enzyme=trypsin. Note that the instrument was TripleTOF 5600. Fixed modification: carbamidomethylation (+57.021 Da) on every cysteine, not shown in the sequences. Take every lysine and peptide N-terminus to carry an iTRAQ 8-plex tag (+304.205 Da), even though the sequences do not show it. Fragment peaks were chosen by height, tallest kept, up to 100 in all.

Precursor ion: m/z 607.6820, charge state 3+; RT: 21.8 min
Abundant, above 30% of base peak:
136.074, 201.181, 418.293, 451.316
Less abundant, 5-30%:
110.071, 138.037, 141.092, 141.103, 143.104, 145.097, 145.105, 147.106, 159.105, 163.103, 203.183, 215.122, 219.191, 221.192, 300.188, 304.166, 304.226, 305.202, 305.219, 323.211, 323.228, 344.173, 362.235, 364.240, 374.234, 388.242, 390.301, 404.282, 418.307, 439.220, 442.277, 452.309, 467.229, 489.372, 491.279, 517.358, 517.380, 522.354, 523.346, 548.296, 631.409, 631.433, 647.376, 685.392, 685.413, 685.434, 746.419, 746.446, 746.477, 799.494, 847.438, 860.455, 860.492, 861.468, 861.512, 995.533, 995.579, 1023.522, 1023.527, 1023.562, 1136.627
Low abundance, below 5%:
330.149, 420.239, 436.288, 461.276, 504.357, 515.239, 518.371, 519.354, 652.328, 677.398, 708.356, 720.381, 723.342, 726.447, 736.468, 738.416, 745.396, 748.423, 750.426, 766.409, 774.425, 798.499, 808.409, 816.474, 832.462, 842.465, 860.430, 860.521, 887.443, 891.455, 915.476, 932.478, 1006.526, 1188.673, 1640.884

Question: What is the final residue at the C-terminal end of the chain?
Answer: That is lysine (K).

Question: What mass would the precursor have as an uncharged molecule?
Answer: M = (m/z − 1.00728) × 3 = 1820.024 Da.

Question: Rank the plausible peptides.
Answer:
1) IVNDNYLYAK - 0.99

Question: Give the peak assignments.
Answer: Imm-Y 136.074, a1 390.301, b1 418.293, y1 451.316, a2 489.372, b2 517.358, y2 522.354, b3 631.409, y3 685.413, b4 746.446, y4 798.499, b5-18 842.465, b5 860.492, b6-17 1006.526, b6 1023.527, b7 1136.627

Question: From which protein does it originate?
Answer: Nucleolar protein 56 (Ahy_B05g075329, A0A444Z111), residues 224 to 233; number of other genes with the same peptide: 2.

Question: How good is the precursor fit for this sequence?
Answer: The m/z should be 607.6837 in theory, so the error is -2.8 ppm.

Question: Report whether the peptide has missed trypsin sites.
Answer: No.